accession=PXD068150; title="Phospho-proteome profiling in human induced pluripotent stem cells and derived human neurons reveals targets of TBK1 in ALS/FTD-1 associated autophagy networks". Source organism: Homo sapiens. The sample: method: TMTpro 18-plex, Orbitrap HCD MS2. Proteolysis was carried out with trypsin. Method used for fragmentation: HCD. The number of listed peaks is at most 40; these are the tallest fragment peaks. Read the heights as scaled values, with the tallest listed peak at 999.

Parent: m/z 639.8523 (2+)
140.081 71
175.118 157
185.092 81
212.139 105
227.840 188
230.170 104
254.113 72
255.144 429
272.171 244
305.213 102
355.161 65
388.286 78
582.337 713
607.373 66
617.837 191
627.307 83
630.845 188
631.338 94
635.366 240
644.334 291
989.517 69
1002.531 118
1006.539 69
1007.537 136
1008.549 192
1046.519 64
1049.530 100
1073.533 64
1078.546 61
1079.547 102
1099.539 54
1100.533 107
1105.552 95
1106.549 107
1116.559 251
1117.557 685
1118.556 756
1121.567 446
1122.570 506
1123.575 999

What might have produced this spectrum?
DSK(tmtpro)PSSTPR (confident, 98%)

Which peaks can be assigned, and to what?
582.337  y8++
255.144  y2-NH3
644.334  y6
272.171  y2
635.366  b3
630.845  precursor-H2O++
175.118  y1
1007.537  b7
305.213  whole tag
631.338  precursor-NH3++
627.307  y6-NH3
989.517  b7-H2O
607.373  a3